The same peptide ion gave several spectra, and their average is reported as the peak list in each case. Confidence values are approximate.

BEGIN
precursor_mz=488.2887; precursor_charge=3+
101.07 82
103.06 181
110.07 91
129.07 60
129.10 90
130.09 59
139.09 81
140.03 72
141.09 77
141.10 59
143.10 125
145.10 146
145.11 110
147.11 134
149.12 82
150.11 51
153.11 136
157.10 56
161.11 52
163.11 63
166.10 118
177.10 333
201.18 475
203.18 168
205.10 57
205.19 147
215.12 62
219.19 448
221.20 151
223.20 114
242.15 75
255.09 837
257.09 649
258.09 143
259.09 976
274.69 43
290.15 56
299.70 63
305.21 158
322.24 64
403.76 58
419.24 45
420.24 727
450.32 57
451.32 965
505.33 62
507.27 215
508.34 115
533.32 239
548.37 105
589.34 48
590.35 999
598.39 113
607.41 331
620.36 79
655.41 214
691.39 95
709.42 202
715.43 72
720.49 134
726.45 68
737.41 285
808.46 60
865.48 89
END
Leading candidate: [+304.2054]-DLGFAGFK[+304.2054] - 99%
Molecular formula: C55[13C]14H107N15[15N]2O17
Explained intensity: 34%
Protein match: Glucans biosynthesis protein G (mdoG, P33136)
Protein positions: 127-134
Order taken from the database: none
What each peak is:
m/z 299.70: y(2)++
m/z 305.21: tag ion
m/z 420.24: b(1)
m/z 451.32: y(1)
m/z 505.33: a(2)
m/z 533.32: b(2)
m/z 590.35: b(3)
m/z 598.39: y(2)
m/z 655.41: y(3)
m/z 709.42: y(4)-NH3
m/z 726.45: y(4)
m/z 737.41: b(4)
m/z 808.46: b(5)
m/z 865.48: b(6)

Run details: Organism of origin: Escherichia coli. The experiment used HCD for fragmentation.